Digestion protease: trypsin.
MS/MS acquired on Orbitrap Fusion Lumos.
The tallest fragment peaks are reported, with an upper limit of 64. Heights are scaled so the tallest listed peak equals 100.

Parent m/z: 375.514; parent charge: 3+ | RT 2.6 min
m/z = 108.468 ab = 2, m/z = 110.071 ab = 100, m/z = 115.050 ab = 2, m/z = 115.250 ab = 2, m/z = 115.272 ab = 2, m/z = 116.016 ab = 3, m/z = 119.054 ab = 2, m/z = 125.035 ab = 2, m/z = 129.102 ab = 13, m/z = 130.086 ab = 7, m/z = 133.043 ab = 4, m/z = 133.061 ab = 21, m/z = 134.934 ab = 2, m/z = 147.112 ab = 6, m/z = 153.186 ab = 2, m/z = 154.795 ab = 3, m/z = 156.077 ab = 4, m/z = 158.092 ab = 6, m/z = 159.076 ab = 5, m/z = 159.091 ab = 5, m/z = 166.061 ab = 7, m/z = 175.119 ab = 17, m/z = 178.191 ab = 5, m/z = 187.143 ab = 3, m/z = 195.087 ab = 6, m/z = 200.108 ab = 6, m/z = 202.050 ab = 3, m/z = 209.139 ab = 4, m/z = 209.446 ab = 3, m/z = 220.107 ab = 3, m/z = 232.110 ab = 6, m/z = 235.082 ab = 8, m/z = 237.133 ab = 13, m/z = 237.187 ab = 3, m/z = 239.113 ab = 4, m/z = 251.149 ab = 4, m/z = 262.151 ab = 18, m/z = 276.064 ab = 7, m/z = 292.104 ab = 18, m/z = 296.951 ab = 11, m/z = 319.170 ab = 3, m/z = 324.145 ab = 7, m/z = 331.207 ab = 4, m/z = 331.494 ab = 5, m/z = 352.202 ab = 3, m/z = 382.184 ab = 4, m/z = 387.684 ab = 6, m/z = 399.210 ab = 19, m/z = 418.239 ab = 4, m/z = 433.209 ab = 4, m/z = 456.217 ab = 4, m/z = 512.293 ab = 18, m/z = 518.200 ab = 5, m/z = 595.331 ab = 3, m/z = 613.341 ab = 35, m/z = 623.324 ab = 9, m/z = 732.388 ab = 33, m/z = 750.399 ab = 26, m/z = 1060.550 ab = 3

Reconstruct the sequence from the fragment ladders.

The neutral mass of the precursor (m/z 375.514, 3+) is 1123.520 Da.

Reading the y ions from the C-terminus, with water plus a proton (19.018) as the start:
y1 175.119: +156.101 = R
y2 262.151: +87.032 = S
y3 399.210: +137.059 = H
y4 512.293: +113.083 = L/I
y5 613.341: +101.048 = T
y6 750.399: +137.058 = H
End of the y ladder to MH+: 374.13 = unidentified residues

So far the sequence reads (374.13 Da)HTLHSR, with masses in place of the unread parts. Mass does not tell L from I, so L stands for either.

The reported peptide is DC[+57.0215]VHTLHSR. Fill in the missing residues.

DC[+57.0215]V weighs 374.126, for the gap of 374.13.
The whole peptide comes to 1123.519 Da, against 1123.520 measured.

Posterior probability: 0.99
Ion assignments: 110.071 (immonium H); 613.341 (y5); 732.388 (y6-H2O); 750.399 (y6); 399.210 (y3); 262.151 (y2); 512.293 (y4); 175.119 (y1); 237.133 (int VH); 276.064 (b2); 158.092 (y1-NH3); 200.108 (y3++); 239.113 (int HT); 209.139 (int VH-CO); 251.149 (int LH); 382.184 (y3-NH3); 133.043 (immonium C(cam)); 595.331 (y5-H2O)